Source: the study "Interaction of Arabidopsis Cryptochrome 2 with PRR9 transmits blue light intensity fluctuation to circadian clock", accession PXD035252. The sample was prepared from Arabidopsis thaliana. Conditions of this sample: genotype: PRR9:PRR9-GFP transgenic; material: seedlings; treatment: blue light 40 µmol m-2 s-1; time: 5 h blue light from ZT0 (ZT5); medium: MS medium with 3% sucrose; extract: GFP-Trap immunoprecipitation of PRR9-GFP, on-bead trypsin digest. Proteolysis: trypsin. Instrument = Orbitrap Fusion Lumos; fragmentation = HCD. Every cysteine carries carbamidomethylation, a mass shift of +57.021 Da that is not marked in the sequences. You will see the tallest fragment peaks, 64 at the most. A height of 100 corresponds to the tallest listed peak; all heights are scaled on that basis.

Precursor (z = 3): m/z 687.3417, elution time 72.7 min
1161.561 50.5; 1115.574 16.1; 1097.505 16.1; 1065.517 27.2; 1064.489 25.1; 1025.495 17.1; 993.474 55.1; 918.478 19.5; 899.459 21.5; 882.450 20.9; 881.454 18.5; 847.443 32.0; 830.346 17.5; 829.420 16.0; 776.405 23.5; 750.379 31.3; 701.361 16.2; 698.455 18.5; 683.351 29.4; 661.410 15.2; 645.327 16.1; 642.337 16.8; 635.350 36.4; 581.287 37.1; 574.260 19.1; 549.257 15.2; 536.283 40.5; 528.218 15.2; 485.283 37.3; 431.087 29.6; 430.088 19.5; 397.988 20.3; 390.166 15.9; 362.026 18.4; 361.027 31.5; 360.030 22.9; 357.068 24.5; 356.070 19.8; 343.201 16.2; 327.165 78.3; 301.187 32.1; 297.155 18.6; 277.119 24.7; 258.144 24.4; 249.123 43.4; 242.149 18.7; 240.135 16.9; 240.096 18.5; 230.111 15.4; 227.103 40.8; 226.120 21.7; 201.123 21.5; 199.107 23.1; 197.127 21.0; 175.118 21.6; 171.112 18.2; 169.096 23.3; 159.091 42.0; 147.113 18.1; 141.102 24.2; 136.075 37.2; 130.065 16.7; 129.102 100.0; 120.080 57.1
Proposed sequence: KWEKEPTPAGWDVFNQK (0.90)
Modifications: none
Monoisotopic mass: 2059.0163 Da
Explained intensity: 39%
Cleavages seen: 7 of 16
Neutral mass: 2059.003 Da
Fragment ions:
| m/z | ion |
|---|---|
| 120.080 | imm F |
| 129.102 | y1-H2O |
| 147.113 | y1 |
| 159.091 | imm W |
| 226.120 | internal-PAG |
| 258.144 | y2-NH3 |
| 327.165 | internal-TPAG |
| 536.283 | y4 |
| 581.287 | y10++ |
| 635.350 | y5 |
| 683.351 | b5-H2O |
| 701.361 | b5 |
| 750.379 | y6 |
| 881.454 | b7-H2O |
| 899.459 | b7 |
| 993.474 | y8 |
| 1161.561 | y10 |